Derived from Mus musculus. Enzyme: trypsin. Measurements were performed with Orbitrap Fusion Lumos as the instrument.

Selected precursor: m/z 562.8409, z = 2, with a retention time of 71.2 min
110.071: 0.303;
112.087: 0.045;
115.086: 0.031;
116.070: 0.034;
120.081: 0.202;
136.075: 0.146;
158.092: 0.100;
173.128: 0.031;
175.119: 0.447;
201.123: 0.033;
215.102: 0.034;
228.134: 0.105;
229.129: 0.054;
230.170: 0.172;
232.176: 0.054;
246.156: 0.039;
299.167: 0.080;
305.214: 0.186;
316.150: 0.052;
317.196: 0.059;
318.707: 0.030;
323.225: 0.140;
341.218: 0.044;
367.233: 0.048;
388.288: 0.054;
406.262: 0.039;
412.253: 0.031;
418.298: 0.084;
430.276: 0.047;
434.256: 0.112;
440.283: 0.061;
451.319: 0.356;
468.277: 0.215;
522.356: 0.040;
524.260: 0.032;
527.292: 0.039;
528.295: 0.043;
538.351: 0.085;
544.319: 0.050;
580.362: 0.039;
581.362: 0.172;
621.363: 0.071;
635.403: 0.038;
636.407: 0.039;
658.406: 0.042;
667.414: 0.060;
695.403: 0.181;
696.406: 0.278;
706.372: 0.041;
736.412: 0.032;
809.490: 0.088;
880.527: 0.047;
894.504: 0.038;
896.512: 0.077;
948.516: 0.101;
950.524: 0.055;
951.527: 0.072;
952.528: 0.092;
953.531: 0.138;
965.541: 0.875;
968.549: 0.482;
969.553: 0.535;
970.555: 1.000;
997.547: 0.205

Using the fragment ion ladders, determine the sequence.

Given a precursor m/z of 562.8409 and a charge of 2+, the neutral mass equals 1123.667 Da.

y series from the C-terminal end, starting value H2O + H+ (19.018):
y1 175.119: +156.101 = R
y2 246.156: +71.037 = A
y3 317.196: +71.040 = A
y4 430.276: +113.080 = L/I
y5 544.319: +114.043 = N
Intact peptide (MH+) less the final y ion: 580.36 = maybe L/I + Y, after taking off the terminal +304.21; order not shown

b ions read from the N-terminal end; the starting point is a proton (1.007):
b1 468.277: +467.270 = Y with the terminal +304.21
b2 581.362: +113.085 = L/I
b3 695.403: +114.041 = N

The assignment is [TMTpro]-YLNLAAR, and calculation gives its mass as 1123.667 Da. Caveat: nothing in these steps tells L from I.

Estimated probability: 99%
Fragment ions: {"imm(R-NH3)": 112.087, "imm(Y)": 136.075, "y1-NH3": 158.092, "y1": 175.119, "y2-NH3": 229.129, "y2": 246.156, "whole tag": 305.214, "y3": 317.196, "y4": 430.276, "a1": 440.283, "b1": 468.277, "y5-NH3": 527.292, "y5": 544.319, "b2": 581.362, "a3": 667.414, "b3": 695.403}